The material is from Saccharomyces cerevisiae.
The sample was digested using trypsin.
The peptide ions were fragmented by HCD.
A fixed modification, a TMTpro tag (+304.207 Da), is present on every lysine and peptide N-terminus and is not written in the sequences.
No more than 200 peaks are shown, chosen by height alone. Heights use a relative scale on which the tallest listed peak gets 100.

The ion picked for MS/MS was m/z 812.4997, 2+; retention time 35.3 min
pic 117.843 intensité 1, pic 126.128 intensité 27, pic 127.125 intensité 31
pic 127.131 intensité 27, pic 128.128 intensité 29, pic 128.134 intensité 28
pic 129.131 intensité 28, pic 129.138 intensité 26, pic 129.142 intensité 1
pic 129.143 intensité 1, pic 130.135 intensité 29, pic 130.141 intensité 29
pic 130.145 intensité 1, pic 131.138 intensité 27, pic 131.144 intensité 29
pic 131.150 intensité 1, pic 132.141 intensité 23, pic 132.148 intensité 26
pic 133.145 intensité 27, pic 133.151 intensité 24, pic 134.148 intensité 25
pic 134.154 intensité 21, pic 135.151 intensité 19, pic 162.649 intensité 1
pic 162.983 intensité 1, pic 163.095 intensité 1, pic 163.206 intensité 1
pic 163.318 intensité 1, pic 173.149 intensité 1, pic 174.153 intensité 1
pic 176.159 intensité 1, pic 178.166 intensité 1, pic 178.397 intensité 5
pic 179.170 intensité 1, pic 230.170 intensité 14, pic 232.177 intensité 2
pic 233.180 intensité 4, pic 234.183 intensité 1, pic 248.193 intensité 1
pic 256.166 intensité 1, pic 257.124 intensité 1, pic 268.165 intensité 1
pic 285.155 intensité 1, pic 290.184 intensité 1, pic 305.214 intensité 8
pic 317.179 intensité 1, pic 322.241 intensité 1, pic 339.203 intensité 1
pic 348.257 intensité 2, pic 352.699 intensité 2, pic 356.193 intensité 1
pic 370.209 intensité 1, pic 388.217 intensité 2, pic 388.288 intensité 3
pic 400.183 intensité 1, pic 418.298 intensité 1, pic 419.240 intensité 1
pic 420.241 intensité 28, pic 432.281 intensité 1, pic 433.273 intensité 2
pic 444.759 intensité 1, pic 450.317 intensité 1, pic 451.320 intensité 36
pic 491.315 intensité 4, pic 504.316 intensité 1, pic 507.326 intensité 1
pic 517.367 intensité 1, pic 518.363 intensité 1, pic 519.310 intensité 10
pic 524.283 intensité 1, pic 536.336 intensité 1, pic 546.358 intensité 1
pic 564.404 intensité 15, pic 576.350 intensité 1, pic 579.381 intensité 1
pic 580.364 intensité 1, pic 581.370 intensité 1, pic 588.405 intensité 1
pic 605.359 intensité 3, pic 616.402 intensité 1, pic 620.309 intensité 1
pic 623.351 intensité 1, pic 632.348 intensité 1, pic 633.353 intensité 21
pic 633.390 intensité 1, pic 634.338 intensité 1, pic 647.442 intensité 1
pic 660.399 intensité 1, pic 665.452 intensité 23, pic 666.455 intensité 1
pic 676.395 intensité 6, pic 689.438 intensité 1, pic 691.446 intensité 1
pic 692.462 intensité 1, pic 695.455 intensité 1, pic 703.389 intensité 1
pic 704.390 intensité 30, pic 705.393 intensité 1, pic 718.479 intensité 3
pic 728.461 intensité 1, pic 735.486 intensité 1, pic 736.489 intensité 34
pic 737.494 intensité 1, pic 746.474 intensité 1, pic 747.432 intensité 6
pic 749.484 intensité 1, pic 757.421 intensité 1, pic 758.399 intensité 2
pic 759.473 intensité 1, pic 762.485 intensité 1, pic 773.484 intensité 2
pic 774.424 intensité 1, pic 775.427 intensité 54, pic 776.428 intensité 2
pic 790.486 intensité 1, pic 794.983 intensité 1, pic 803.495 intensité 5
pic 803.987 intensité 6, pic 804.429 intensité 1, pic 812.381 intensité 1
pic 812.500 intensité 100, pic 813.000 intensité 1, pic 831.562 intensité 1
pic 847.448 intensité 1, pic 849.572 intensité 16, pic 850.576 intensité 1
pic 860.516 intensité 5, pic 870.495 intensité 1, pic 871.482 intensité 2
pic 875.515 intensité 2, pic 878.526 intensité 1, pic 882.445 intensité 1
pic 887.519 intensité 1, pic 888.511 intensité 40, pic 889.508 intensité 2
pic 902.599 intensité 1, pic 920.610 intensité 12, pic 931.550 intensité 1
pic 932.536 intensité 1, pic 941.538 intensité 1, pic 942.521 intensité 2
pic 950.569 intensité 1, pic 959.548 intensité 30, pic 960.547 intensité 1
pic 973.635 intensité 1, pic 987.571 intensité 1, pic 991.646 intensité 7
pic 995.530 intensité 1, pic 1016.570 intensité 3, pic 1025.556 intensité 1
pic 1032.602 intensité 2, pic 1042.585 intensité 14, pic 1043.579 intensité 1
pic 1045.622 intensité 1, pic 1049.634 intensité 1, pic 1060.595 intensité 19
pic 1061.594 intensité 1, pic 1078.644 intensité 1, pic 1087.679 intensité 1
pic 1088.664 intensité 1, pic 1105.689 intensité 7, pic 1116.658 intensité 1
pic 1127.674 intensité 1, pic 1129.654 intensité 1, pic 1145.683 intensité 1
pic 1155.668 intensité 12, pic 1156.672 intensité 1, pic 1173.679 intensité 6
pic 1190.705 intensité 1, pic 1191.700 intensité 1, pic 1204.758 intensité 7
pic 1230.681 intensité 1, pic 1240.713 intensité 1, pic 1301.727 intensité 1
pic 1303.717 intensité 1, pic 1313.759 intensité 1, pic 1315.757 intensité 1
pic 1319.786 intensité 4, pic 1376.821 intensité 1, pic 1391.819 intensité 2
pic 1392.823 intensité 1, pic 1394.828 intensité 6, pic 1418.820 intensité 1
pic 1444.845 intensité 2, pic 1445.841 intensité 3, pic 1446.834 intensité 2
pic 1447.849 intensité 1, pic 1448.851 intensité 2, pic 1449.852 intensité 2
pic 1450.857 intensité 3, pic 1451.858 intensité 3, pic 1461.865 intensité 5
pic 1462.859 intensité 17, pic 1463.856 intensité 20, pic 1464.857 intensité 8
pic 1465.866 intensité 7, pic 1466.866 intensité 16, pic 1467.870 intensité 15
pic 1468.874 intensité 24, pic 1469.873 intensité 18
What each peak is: {"451.320": "y1", "579.381": "y2", "692.462": "y3", "749.484": "y4", "878.526": "y5", "1078.644": "y7", "433.273": "b1", "546.358": "b2", "633.390": "b3", "746.474": "b4", "875.515": "b5", "932.536": "b6", "1045.622": "b7", "1173.679": "b8", "860.516": "y5-H2O", "728.461": "b4-H2O", "1155.668": "b8-H2O", "518.363": "a2", "718.479": "a4", "1145.683": "a8", "803.495": "precursor-H2O++", "803.987": "precursor-NH3++", "812.500": "precursor++", "305.214": "whole tag", "126.128": "reporter ion", "127.125": "reporter ion", "127.131": "reporter ion", "128.128": "reporter ion", "128.134": "reporter ion", "129.131": "reporter ion", "129.138": "reporter ion", "129.142": "reporter ion", "129.143": "reporter ion", "130.135": "reporter ion", "130.141": "reporter ion", "130.145": "reporter ion", "131.138": "reporter ion", "131.144": "reporter ion", "131.150": "reporter ion", "132.141": "reporter ion", "132.148": "reporter ion", "133.145": "reporter ion", "133.151": "reporter ion", "134.148": "reporter ion", "134.154": "reporter ion", "135.151": "reporter ion", "813.000": "precursor++ isotope", "1156.672": "b8-H2O isotope"}
Assignment: QISLEGLQK [90%]
Molecular formula: C60[13C]14H128N14[15N]4O21 | Mass error: -0.2 ppm | Intensity explained: 50% | From protein: Endoplasmic reticulum transmembrane protein 1 (YET1, P35723) | Position in protein: 170-178 | Measured neutral mass: 1622.985 Da